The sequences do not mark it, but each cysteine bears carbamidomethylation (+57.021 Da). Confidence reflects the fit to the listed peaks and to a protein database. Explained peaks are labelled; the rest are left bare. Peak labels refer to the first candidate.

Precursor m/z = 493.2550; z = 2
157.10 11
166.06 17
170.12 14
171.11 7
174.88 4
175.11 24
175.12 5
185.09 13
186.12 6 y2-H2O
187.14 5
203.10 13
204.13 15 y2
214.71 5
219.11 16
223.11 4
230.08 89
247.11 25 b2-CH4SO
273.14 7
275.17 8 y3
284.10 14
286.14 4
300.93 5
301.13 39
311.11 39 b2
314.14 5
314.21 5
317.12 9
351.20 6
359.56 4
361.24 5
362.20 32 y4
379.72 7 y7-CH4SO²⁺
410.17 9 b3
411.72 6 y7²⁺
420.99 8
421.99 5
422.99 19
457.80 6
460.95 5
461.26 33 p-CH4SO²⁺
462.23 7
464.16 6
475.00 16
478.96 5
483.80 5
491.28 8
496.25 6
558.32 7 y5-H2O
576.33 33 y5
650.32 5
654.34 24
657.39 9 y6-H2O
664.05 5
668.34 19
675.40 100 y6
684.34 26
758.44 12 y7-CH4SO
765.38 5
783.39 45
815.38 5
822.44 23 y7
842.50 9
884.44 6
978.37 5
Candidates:
1. YM[Oxidation]VK[hydroxyisobutyryl]SAGK	0.90
Chemical formula: C43H72N10O14S
Precursor error: +0.4 ppm
Cleavages seen: 6 of 7
Measured neutral mass: 984.495 Da

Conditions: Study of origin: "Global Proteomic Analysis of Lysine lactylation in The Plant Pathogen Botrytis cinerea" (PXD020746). Proteome-wide survey of lysine lactylation in the necrotrophic plant pathogen Botrytis cinerea. Mycelial proteins from a pooled set of cultures were digested, lactylated peptides were enriched with a pan anti-lactyllysine antibody and identified by LC-MS/MS; there is no comparison between conditions. The sample: organism: Botrytis cinerea; strain: B05.10; material: mycelium; genotype: wild type; medium: YEPD; extract: anti-lactyllysine enriched tryptic peptides. Protease used: trypsin. Run on Q Exactive HF, fragmented with HCD.